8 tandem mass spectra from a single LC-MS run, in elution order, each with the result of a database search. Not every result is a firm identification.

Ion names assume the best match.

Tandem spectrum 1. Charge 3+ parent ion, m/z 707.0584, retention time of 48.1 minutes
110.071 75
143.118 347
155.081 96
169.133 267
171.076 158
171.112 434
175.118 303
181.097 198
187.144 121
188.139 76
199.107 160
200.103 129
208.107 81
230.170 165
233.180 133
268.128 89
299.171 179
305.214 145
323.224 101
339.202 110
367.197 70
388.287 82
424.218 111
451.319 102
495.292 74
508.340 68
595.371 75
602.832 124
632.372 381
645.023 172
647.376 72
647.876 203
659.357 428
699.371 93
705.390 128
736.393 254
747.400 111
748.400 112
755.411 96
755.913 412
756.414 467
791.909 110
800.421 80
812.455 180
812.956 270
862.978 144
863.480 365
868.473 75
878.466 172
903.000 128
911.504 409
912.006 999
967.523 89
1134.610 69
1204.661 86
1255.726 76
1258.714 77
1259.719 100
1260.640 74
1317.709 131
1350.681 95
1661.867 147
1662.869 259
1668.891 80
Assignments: 143.118 = a2; 171.112 = b2; 175.118 = y1; 299.171 = b3; 305.214 = intact tag; 632.372 = y6; 647.376 = y9²⁺; 747.400 = y7; 755.411 = y11²⁺
Top hit: VAQPTITDNK(+304.21)DGTVTVR 90%
Modified residues: a TMTpro tag on K10
Calculated monoisotopic mass: 2118.1605 Da
Share of listed intensity explained: 18%

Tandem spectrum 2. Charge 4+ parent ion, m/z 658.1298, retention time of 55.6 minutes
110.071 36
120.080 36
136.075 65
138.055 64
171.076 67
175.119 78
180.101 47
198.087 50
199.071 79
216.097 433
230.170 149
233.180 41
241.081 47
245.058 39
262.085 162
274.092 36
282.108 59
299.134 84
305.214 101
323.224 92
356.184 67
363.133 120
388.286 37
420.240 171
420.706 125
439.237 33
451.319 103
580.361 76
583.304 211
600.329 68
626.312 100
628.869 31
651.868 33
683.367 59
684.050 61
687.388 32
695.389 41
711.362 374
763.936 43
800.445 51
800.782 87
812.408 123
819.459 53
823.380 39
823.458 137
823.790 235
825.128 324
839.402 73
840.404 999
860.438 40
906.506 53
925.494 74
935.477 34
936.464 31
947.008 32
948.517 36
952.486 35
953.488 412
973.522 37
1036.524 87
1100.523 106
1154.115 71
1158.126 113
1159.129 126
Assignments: 305.214 = intact tag; 439.237 = b5²⁺; 451.319 = y1; 580.361 = y2; 628.869 = y5²⁺; 651.868 = b9²⁺; 684.050 = b13³⁺; 687.388 = b10²⁺; 695.389 = y3; 763.936 = y8²⁺; 860.438 = b5-NH3; 973.522 = b6-NH3
Top hit: (+304.21)-ASREEILAQAK(+304.21)EN(+0.98)EK(+304.21) 75%

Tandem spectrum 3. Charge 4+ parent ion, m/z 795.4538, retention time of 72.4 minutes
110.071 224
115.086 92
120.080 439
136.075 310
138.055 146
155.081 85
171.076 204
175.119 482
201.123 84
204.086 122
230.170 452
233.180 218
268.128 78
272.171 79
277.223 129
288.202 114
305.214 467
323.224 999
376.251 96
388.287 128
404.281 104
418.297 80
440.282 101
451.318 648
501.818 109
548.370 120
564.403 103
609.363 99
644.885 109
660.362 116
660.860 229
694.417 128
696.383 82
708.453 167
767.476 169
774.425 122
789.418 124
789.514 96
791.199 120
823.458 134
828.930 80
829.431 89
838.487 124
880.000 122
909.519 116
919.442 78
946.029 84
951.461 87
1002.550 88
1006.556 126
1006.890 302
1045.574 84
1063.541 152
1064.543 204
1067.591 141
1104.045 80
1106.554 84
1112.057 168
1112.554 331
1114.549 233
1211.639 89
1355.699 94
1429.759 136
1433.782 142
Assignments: 110.071 = Imm-H; 175.119 = y1; 305.214 = intact tag; 501.818 = b3²⁺; 609.363 = b5²⁺; 644.885 = b6²⁺; 694.417 = b7²⁺; 696.383 = b13³⁺; 791.199 = precursor-NH3⁴⁺; 823.458 = b9²⁺; 880.000 = b10²⁺; 946.029 = y13²⁺; 1045.574 = y15²⁺
Top hit: (+304.21)-QK(+304.21)HSQAVEELAEQLE(+14.02)QTK(+304.21)R 45%; (+304.21)-QK(+304.21)HSQAVEELAE(+14.02)QLEQTK(+304.21)R 40%

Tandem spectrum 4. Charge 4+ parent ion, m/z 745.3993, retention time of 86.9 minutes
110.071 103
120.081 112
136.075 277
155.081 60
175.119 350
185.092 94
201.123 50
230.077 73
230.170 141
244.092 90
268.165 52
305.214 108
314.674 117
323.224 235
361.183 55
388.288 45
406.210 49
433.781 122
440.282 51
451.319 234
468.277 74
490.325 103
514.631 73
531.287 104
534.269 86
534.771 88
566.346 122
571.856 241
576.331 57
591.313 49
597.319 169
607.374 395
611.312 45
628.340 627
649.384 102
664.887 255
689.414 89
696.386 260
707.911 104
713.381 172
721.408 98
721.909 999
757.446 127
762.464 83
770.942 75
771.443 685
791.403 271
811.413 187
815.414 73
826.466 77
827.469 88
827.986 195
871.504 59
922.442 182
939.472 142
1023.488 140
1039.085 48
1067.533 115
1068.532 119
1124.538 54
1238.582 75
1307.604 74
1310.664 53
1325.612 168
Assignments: nothing assigned
Top hit: unidentified

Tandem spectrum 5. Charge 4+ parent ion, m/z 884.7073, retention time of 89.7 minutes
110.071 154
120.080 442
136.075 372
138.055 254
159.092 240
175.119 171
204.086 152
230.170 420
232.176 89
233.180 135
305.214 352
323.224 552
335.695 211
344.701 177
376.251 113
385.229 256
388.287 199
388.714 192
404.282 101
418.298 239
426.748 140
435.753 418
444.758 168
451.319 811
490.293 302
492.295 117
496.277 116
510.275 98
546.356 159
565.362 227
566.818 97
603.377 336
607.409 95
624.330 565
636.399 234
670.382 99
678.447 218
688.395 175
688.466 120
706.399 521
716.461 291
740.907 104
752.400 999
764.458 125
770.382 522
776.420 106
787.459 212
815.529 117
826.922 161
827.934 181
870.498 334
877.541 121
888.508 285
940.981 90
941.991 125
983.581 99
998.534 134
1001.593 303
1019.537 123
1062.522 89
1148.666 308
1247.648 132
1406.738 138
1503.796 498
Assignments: 136.075 = Imm-Y; 305.214 = intact tag; 388.714 = b4²⁺; 451.319 = y1; 510.275 = b7²⁺; 566.818 = b8²⁺; 607.409 = y3; 624.330 = b9²⁺; 678.447 = y4; 706.399 = y10²⁺; 770.382 = b11²⁺; 776.420 = b4; 826.922 = b12²⁺; 827.934 = y12²⁺; 940.981 = b14²⁺; 941.991 = y14²⁺; 998.534 = y15²⁺; 1019.537 = b7; 1062.522 = b16²⁺; 1247.648 = b9
Top hit: (+304.21)-RAEDGSVIDYELIDQDARDLYDAGVK(+304.21) picked at isotope +1 90%
Modified residues: a TMTpro tag on the N-terminus and a TMTpro tag on K26
Calculated monoisotopic mass: 3533.8135 Da
Share of listed intensity explained: 32%

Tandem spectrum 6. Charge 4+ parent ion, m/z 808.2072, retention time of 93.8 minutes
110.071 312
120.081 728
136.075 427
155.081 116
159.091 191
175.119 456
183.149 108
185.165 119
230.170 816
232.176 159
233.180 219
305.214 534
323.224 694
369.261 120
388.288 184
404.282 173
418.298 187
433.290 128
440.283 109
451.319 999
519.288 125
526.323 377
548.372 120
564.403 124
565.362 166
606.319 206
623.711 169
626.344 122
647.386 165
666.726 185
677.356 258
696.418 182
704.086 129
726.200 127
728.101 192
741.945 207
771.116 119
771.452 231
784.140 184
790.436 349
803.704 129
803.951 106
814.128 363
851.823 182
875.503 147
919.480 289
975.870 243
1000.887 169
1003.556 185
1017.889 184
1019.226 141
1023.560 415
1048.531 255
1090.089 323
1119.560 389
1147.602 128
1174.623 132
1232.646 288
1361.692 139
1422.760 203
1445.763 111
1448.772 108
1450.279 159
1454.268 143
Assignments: 175.119 = y1; 305.214 = intact tag; 369.261 = b1²⁺; 433.290 = b2²⁺; 519.288 = y5; 526.323 = b4²⁺; 606.319 = y6; 623.711 = b8³⁺; 647.386 = b6²⁺; 666.726 = b9³⁺; 677.356 = y7; 728.101 = b11³⁺; 771.116 = b12³⁺; 771.452 = b12³⁺ 13C; 790.436 = y8; 803.704 = precursor-H2O⁴⁺; 803.951 = precursor-NH3⁴⁺; 814.128 = b13³⁺; 851.823 = b14³⁺; 875.503 = b15³⁺; 919.480 = y9; 1048.531 = y10; 1090.089 = y17²⁺; 1119.560 = y11; 1147.602 = y18²⁺; 1232.646 = y12; 1361.692 = y13
Top hit: (+304.21)-K(+304.21)QADLEK(+304.21)E(+14.02)ELAEELASSLSGR 75%; (+304.21)-K(+304.21)QADLE(+14.02)K(+304.21)EELAEELASSLSGR 5%; (+304.21)-K(+304.21)QADLEK(+304.21)EE(+14.02)LAEELASSLSGR 5%

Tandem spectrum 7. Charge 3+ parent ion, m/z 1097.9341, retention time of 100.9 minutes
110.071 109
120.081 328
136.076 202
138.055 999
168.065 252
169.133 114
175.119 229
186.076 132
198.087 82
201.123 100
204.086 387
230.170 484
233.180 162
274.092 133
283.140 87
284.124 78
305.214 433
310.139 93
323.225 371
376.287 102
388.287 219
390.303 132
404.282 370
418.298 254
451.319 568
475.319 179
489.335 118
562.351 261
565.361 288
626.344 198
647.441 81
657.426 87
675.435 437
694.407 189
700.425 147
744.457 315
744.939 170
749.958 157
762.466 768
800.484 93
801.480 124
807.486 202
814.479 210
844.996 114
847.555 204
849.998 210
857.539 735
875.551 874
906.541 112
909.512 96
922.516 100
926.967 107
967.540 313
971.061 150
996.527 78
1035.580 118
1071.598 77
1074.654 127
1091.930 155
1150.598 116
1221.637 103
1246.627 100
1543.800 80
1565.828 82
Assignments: 136.076 = Imm-Y; 305.214 = intact tag; 390.303 = a1; 418.298 = b1; 451.319 = y1; 489.335 = b2; 565.361 = y2; 694.407 = y3; 700.425 = b7²⁺; 749.958 = b8²⁺; 807.486 = y4; 814.479 = b9²⁺; 849.998 = b10²⁺; 906.541 = b11²⁺; 922.516 = y5; 967.540 = b6; 971.061 = b12²⁺; 1035.580 = b13²⁺; 1091.930 = precursor-NH3³⁺; 1150.598 = y7; 1221.637 = y8
Top hit: (+304.21)-LASYLDK(+304.21)VQ(+0.98)ALEEANNDLENK(+304.21) picked at isotope +1 90%
Modified residues: a TMTpro tag on the N-terminus, a TMTpro tag on K7, deamidation on Q9 and a TMTpro tag on K21
Calculated monoisotopic mass: 3289.7863 Da
Share of listed intensity explained: 30%

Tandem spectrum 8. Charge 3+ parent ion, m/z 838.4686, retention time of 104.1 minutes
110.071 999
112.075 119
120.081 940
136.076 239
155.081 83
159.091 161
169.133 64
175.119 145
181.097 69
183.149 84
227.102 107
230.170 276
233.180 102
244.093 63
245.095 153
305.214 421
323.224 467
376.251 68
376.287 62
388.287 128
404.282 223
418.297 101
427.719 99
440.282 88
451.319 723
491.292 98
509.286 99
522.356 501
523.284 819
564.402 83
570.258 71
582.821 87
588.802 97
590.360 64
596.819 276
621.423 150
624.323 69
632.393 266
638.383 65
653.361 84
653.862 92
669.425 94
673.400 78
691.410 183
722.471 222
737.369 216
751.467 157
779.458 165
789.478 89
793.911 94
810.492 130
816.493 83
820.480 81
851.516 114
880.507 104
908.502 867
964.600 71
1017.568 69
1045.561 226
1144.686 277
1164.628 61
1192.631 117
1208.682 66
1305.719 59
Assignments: 110.071 = Imm-H; 120.081 = Imm-F; 245.095 = internal-PM(+15.99); 305.214 = intact tag; 376.287 = a1; 404.282 = b1; 451.319 = y1; 522.356 = y2; 523.284 = b6²⁺; 596.819 = b7²⁺; 621.423 = y3; 632.393 = b3; 653.361 = b8²⁺; 653.862 = b8²⁺ 13C; 722.471 = y4; 751.467 = a4; 779.458 = b4; 851.516 = y5; 880.507 = a5; 908.502 = b5; 964.600 = y6; 1017.568 = a6; 1045.561 = b6; 1144.686 = y8-CH4SO; 1164.628 = a7; 1192.631 = b7; 1208.682 = y8; 1305.719 = b8
Top hit: (+304.21)-VLDFEHFLPM(+15.99)LQ(+0.98)TVAK(+304.21) 85%; (+304.21)-VLDFEHFLP(+15.99)MLQ(+0.98)TVAK(+304.21) 15%
Modified residues: a TMTpro tag on the N-terminus, oxidation on M10, deamidation on Q12 and a TMTpro tag on K16
Calculated monoisotopic mass: 2512.3897 Da
Share of listed intensity explained: 66%

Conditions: Taxon: Homo sapiens. Protease for the digest: trypsin. Peptides were fragmented with HCD and the spectra were recorded on Orbitrap Exploris 480.